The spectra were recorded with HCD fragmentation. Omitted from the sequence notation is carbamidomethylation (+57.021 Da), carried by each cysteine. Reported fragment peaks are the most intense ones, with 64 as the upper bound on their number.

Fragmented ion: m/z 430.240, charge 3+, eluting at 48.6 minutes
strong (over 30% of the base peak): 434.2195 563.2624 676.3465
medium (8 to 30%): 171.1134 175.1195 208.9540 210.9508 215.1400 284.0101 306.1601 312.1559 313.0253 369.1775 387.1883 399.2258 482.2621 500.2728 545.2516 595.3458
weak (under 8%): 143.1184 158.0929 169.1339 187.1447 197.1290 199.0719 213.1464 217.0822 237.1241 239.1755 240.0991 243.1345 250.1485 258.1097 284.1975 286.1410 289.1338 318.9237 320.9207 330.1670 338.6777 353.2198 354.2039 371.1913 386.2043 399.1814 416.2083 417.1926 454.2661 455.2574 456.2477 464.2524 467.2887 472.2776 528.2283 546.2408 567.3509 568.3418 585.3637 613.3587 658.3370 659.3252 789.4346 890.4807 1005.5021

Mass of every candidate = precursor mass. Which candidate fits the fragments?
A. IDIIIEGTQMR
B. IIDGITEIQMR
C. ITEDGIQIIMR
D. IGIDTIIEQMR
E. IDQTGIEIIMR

D. A count of matched b and y ions gives 3 for A, 8 for B, 3 for C, 14 for D and 2 for E.

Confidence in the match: 0.90
Interpreted peaks:
m/z 175.1195: y1
m/z 306.1601: y2
m/z 434.2195: y3
m/z 563.2624: y4
m/z 676.3465: y5
m/z 338.6777: y5 2+
m/z 789.4346: y6
m/z 890.4807: y7
m/z 1005.5021: y8
m/z 171.1134: b2
m/z 284.1975: b3
m/z 399.2258: b4
m/z 500.2728: b5
m/z 613.3587: b6
m/z 158.0929: y1-NH3
m/z 289.1338: y2-NH3
m/z 416.2083: y3-H2O
m/z 417.1926: y3-NH3
m/z 545.2516: y4-H2O
m/z 546.2408: y4-NH3
m/z 658.3370: y5-H2O
m/z 659.3252: y5-NH3
m/z 330.1670: y5-NH3 2+
m/z 482.2621: b5-H2O
m/z 595.3458: b6-H2O
m/z 143.1184: a2
m/z 472.2776: a5
m/z 585.3637: a6
m/z 187.1447: internal TI-CO
m/z 197.1290: internal TI-H2O
m/z 199.0719: internal DT-H2O
m/z 215.1400: internal TI
m/z 217.0822: internal DT
m/z 240.0991: internal EQ-H2O
m/z 243.1345: internal IE
m/z 258.1097: internal EQ
m/z 286.1410: internal GID
m/z 371.1913: internal IEQ
m/z 387.1883: internal GIDT